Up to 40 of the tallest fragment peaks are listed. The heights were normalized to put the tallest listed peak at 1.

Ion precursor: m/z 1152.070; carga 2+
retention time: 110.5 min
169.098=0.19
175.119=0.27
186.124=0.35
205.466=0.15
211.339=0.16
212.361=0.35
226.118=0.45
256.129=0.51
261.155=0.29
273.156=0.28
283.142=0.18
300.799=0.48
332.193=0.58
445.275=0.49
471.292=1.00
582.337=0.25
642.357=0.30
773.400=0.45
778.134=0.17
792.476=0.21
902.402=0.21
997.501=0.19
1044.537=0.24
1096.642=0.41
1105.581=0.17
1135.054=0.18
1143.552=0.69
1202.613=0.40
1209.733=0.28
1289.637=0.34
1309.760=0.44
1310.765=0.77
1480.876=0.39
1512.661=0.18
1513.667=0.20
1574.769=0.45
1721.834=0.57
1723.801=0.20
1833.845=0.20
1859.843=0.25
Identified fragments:
mz,ion
1310.77,y11
1143.55,parent-NH3²⁺
332.19,y3
1721.83,b15
445.28,y4
1096.64,y9
1480.88,y13
261.16,y2
1209.73,y10
582.34,y5
792.48,y7
997.50,y18-NH3²⁺
Best candidate: EYDDNGEGITIFR[Deamidated]PLHLANK, possible, 40%
Neutral mass: 2302.125 Da

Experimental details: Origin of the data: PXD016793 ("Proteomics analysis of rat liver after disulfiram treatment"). Origin (species): Rattus norvegicus. Proteolytic enzyme: trypsin. Peptides were fragmented with HCD and the spectra were recorded on Q Exactive.